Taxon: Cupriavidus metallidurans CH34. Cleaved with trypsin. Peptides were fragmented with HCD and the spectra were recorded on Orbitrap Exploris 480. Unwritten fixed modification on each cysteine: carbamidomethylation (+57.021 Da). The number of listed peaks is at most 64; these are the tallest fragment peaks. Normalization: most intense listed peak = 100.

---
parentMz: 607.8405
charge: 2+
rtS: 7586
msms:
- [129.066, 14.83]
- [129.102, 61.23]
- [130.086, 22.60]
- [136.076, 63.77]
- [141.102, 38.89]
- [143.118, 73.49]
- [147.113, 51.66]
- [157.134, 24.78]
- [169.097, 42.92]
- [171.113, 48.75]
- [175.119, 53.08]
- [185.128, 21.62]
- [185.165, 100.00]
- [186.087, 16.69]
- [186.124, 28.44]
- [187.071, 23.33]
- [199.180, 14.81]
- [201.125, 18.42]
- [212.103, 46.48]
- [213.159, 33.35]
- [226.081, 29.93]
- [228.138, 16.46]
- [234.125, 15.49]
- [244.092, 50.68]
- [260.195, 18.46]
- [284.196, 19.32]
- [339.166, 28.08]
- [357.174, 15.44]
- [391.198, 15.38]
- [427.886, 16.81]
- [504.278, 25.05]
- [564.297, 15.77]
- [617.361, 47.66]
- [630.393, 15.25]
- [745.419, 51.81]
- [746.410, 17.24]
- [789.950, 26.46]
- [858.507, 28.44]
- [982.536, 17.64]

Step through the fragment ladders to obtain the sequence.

A precursor at m/z 607.8405 with charge 2+ means a neutral mass of 1213.666 Da.

Beginning at water plus a proton (19.018), read the y ions from the C-terminus:
y1 175.119: +156.101 = R
y3 391.198: +216.079 = a gap (could be D + T, or E + S, in either order)
y4 504.278: +113.080 = L/I
y5 617.361: +113.083 = L/I
y6 745.419: +128.058 = Q
y7 858.507: +113.088 = L/I
Difference between MH+ and the last y ion: 356.17 = a gap (residues unknown)

b ladder (N-terminus first), start = proton (1.007):
b2 244.092: +243.085 = a gap (could be D + Q, or E + N, or G + W, in either order)
b3 357.174: +113.082 = L/I

Together the steps give <243.085>LLQLL<216.079>R, with each open stretch written as its mass. Leu and Ile weigh the same, so both are written L.

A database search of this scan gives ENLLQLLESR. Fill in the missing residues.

Gap 243.085 -> EN (243.086)
Gap 216.079 -> ES (216.075)
Total: 1213.667 Da calculated, 1213.666 Da from the precursor.

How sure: high, 99%
Peak labels:
ion	m/z
y1	175.119
b2-18	226.081
b2	244.092
b3-18	339.166
b3	357.174
y3	391.198
y4	504.278
y5	617.361
y6	745.419
y7	858.507